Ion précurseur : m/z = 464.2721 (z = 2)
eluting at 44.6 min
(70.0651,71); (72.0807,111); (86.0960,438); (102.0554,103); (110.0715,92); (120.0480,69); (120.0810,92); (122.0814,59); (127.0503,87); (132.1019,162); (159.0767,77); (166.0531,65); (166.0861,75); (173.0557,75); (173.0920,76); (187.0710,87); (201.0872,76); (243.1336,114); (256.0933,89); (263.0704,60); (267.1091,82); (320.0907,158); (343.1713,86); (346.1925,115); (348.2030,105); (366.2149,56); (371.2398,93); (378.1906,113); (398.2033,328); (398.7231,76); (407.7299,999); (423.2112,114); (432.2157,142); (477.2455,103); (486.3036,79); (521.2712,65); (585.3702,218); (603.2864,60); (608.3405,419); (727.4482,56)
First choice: GERPSLRL - medium, 80%
Peaks accounted for:
m/z 70.07: imm(P)
m/z 86.10: imm(L/I)
m/z 102.06: imm(E)
m/z 132.10: y1
m/z 159.08: a2
m/z 187.07: b2
m/z 343.17: b3
m/z 371.24: y6^2
m/z 398.72: b7^2
m/z 585.37: y5

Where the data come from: Sample origin: Homo sapiens. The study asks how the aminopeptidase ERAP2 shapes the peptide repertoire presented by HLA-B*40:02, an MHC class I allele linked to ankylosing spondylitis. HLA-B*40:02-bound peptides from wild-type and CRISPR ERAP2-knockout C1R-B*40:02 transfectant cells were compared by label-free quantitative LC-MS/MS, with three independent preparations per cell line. Experimental condition: strain: HMy2.C1R transfected with HLA-B*40:02; material: B lymphoblastoid cells; extract: HLA class I-bound peptides (W6/32 immunoaffinity, acid elution). Proteolytic digestion was not part of the sample preparation. Mass spectrometer: Q Exactive. Fragmentation method: HCD.